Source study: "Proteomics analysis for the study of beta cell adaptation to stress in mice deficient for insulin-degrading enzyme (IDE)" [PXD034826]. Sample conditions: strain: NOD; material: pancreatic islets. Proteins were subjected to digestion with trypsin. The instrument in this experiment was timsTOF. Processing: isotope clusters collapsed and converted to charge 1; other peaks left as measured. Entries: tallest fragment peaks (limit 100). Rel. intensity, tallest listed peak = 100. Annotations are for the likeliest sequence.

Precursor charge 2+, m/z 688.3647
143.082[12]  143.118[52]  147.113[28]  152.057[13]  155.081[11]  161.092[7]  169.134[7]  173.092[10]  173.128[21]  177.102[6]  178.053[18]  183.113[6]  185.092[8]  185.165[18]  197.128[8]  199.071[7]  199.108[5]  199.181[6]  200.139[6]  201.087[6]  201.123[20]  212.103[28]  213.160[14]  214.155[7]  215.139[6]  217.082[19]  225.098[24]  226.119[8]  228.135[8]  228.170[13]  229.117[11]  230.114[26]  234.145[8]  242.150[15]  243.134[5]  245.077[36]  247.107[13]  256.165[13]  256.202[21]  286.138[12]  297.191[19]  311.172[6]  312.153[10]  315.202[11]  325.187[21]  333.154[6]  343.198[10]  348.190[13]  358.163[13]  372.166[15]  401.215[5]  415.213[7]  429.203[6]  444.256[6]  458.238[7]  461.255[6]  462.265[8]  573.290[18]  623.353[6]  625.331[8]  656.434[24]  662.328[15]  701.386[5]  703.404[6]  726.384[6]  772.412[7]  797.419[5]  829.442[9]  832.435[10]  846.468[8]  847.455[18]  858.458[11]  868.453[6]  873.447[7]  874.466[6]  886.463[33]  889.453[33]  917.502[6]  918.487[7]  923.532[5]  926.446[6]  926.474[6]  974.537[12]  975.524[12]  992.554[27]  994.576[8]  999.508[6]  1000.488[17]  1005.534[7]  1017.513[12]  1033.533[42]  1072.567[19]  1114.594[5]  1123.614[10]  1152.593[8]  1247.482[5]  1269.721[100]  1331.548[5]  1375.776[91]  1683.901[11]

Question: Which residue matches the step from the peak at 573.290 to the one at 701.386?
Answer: Delta = 128.096; match: lysine (K) (residue mass 128.095).

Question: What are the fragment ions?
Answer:
mz,ion
161.09,y2
573.29,y6
701.39,y7
829.44,y9
886.46,y10
1033.53,y11
143.08,b2
230.11,b3
343.20,b4
1114.59,b12
868.45,y10-H2O
212.10,b3-H2O
325.19,b4-H2O
315.20,a4

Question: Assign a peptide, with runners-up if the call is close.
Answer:
1) AASIFGGAKPVDTAA, confident, 99%